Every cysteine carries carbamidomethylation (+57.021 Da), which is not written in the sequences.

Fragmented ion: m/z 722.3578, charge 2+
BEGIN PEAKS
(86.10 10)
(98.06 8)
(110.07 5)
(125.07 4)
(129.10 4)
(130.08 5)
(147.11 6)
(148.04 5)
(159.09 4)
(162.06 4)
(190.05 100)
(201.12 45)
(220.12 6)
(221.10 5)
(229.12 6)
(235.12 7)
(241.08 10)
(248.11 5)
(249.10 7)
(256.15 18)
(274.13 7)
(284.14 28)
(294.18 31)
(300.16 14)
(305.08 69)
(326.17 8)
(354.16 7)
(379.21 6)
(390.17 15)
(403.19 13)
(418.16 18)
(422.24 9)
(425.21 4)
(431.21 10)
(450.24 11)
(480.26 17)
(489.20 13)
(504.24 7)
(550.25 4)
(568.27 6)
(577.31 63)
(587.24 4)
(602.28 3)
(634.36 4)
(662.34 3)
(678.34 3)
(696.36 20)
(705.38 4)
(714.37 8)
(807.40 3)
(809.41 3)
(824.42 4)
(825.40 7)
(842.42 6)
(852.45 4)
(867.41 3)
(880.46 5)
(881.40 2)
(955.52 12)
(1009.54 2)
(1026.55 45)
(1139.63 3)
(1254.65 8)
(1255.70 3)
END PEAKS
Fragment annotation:
mz,ion
190.05,b1
305.08,b2
577.31,y4
201.12,DI-CO internal
1026.55,y8
294.18,y2
284.14,PW internal
256.15,PW-CO internal
418.16,b3
480.26,y3
390.17,a3
300.16,DIA internal
489.20,b4
955.52,y7
86.10,imm(L/I)
241.08,b2-CH4SO
431.21,PWF internal
714.37,y5
1254.65,y10
825.40,y6-NH3
354.16,b3-CH4SO
842.42,y6
568.27,HPWF internal
147.11,y1
229.12,DI internal
110.07,imm(H)
425.21,b7-H2O^2+
159.09,imm(W)
162.06,a1
602.28,b5
867.41,b7
1139.63,y9
1009.54,y8-NH3
ID: (ac)-M(ox)DIAIQHPWFK
Conf.: very high, 99%
Chemical formula: C68H98N16O17S
Matched intensity: 77%
Source protein: Alpha-crystallin A chain (CRYAA, P02470)
Taxon: Bos taurus
Measured neutral mass: 1442.701 Da

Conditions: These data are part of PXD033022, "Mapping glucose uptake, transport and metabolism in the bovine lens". Taxon: Bos taurus. Peptides were generated by digestion with trypsin. Recorded on TripleTOF 5600.